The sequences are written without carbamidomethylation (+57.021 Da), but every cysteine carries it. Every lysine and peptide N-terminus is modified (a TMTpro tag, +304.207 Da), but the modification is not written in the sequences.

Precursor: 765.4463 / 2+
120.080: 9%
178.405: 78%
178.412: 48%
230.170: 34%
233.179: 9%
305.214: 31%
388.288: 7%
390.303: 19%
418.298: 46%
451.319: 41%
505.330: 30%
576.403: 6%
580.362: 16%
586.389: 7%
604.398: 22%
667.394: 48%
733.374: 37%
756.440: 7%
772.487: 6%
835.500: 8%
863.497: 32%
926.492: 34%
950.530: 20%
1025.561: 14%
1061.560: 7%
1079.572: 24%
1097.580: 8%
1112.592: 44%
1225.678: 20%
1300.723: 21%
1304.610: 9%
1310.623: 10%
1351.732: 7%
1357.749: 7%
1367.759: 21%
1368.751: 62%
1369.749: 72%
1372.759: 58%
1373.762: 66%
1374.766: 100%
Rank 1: LSVCVSEK
How sure: 0.99
Calculated mass: 1528.8780 Da
Precursor error: +0.0 ppm
Matched intensity: 40%
Backbone bonds with an ion: 6 of 7
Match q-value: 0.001
From protein: DIS3-like exonuclease 2 (DIS3L2, Q8IYB7)
Position in protein: 193-200
Species: Homo sapiens
Precursor neutral mass: 1528.878 Da
Residues whose order the peaks leave open: C4-V5
Annotated peaks:
120.080: 9% n/a
178.405: 78% n/a
178.412: 48% n/a
230.170: 34% n/a
233.179: 9% n/a
305.214: 31% cleaved tag
388.288: 7% n/a
390.303: 19% a_1
418.298: 46% b_1
451.319: 41% y_1
505.330: 30% b_2
576.403: 6% a_3
580.362: 16% y_2
586.389: 7% b_3-H2O
604.398: 22% b_3
667.394: 48% y_3
733.374: 37% n/a
756.440: 7% precursor-H2O(2+)
772.487: 6% n/a
835.500: 8% a_5
863.497: 32% b_5
926.492: 34% y_5
950.530: 20% b_6
1025.561: 14% y_6
1061.560: 7% b_7-H2O
1079.572: 24% b_7
1097.580: 8% n/a
1112.592: 44% y_7
1225.678: 20% n/a
1300.723: 21% n/a
1304.610: 9% n/a
1310.623: 10% n/a
1351.732: 7% n/a
1357.749: 7% n/a
1367.759: 21% n/a
1368.751: 62% n/a
1369.749: 72% n/a
1372.759: 58% n/a
1373.762: 66% n/a
1374.766: 100% n/a

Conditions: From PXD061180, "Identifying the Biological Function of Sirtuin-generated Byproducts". The sample was obtained from Homo sapiens. Digest: trypsin. The instrument in this experiment was Orbitrap Fusion Lumos; ions were fragmented by HCD.